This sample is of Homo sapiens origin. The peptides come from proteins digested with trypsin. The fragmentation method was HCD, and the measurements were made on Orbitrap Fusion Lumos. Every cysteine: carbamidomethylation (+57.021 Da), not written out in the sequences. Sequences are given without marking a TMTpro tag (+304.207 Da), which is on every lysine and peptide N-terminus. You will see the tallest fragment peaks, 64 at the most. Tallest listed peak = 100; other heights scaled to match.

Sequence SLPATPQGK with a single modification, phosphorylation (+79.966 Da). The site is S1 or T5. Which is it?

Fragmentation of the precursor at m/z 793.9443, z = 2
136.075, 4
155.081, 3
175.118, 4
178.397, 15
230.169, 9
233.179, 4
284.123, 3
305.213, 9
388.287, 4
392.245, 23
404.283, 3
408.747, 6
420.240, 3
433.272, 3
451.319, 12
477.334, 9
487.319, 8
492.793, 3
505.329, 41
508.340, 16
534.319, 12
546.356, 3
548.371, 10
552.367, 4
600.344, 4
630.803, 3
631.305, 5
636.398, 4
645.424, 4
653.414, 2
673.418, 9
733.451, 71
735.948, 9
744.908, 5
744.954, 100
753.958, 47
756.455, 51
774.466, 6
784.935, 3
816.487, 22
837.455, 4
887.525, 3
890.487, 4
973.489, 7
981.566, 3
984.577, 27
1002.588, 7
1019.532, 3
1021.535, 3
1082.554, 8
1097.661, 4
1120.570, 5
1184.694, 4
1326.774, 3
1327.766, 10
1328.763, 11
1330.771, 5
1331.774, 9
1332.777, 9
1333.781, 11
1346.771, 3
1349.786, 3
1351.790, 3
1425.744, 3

Agreement with b1 at 392.245, b2 at 505.329 and b4 at 673.418 is found for T5 but not for S1. The site is T5, and the peptide is written SLPAT[Phospho]PQGK.

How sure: 99%
Marked peaks: y1 (451.319); y2 (508.340); y3 (636.398); y4 (733.451); y7 (1082.554); b1 (392.245); b2 (505.329); b4 (673.418); y5-H3PO4 (816.487); y5-H3PO4++ (408.747); y6-H3PO4 (887.525); y7-H3PO4 (984.577); y7-H3PO4++ (492.793); y8-H3PO4 (1097.661); b2-H2O (487.319); b5-H3PO4 (756.455); b7-H3PO4 (981.566); a2 (477.334); a4 (645.424); p-H3PO4++ (744.954); p-H2O++ (784.935); cleaved tag (305.213)